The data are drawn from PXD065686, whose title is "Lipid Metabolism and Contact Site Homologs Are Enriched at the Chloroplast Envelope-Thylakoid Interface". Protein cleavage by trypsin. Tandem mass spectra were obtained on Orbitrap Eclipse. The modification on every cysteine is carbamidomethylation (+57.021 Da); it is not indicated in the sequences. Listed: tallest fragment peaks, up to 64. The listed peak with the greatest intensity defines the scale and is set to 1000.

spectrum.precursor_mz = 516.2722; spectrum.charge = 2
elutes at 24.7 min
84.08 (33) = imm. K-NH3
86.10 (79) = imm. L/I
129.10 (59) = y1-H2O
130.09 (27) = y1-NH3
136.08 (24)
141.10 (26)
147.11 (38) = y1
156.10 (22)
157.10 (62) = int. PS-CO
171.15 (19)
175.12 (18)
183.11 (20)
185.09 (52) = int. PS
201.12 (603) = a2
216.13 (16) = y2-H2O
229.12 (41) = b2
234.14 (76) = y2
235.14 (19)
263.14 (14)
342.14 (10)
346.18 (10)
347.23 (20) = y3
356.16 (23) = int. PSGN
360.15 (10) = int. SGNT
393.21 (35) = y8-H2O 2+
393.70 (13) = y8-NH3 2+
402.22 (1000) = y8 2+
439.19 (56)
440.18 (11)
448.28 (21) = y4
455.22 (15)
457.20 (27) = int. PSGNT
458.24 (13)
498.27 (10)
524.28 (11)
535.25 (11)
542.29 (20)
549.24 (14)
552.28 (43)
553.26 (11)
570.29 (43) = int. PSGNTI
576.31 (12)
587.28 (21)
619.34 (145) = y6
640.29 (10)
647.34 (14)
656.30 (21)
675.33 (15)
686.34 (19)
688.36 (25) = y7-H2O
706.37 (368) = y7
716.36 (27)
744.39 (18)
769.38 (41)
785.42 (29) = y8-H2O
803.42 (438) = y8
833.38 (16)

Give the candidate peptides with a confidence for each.
DIPSGNTISK, 0.99

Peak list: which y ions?
y1, y2, y3, y4, y6, y7 and y8.

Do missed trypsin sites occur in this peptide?
It has none.